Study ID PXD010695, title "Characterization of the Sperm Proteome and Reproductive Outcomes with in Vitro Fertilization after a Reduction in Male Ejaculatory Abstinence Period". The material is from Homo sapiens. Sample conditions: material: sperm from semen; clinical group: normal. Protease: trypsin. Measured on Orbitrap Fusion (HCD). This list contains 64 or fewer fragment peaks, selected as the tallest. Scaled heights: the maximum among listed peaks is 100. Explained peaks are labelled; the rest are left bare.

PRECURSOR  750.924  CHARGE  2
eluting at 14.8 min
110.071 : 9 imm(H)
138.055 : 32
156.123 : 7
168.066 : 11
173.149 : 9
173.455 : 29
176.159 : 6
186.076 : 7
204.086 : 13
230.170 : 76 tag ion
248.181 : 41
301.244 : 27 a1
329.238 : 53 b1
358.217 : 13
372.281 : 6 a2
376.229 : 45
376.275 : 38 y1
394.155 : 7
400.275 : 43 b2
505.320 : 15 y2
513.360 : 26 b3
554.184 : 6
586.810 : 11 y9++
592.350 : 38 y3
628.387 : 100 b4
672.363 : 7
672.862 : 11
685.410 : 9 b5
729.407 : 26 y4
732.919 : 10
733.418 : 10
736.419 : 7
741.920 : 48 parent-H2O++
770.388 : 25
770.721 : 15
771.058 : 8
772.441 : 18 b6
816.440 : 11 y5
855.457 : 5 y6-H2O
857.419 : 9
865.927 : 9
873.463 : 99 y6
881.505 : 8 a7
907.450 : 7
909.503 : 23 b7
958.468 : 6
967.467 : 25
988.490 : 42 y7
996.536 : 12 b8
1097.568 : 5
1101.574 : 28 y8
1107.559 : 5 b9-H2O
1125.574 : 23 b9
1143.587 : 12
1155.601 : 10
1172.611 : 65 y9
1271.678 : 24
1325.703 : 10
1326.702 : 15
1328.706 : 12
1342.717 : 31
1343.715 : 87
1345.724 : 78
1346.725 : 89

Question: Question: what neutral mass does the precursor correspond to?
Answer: Neutral mass: 1499.833 Da; formula: (m/z − 1.00728) × 2.

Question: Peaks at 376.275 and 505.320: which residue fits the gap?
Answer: The gap amounts to 129.045; the matching residue is glutamate (E) at residue mass 129.043.

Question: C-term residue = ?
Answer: K = lysine.

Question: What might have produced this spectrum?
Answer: [TMT6plex]-VALN[Deamidated]GSHSEK[TMT6plex] - 99%

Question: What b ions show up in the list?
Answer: b1, b2, b3, b4, b5, b6, b7, b8 and b9.